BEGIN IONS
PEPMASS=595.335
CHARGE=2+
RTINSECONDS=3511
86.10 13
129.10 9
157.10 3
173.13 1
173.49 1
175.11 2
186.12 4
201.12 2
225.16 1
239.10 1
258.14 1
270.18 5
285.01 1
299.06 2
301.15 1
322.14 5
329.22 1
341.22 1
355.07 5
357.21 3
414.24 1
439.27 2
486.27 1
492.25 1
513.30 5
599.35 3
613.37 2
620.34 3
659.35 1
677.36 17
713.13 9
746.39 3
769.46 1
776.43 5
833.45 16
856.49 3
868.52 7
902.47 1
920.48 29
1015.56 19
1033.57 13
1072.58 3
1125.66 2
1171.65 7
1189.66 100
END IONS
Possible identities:
* GVISGVGKGIM(+15.99)GV | high
PTMs: oxidation on M11; Molecular formula: C51H92N14O16S; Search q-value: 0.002; Residues the ladder does not order: G1-V2, G9-I10
Identified fragments:
| m/z | ion |
|---|---|
| 175.11 | y2 |
| 322.14 | y3 |
| 492.25 | y5 |
| 620.34 | y6 |
| 677.36 | y7 |
| 776.43 | y8 |
| 833.45 | y9 |
| 920.48 | y10 |
| 1033.57 | y11 |
| 157.10 | b2 |
| 270.18 | b3 |
| 357.21 | b4 |
| 414.24 | b5 |
| 513.30 | b6 |
| 868.52 | b10 |
| 1015.56 | b11 |
| 1072.58 | b12 |
| 258.14 | y3-CH4SO |
| 613.37 | y7-CH4SO |
| 769.46 | y9-CH4SO |
| 856.49 | y10-CH4SO |
| 902.47 | y10-H2O |
| 129.10 | a2 |
| 329.22 | a4 |
| 1189.66 | p |
| 173.13 | internal IS-CO |
| 186.12 | internal GK |
| 201.12 | internal IS |
| 301.15 | internal SGVG |
| 86.10 | L/I immonium |

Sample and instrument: Sample from Homo sapiens. No protease digestion was performed before the peptides were measured. For these measurements the instrument was Orbitrap Fusion.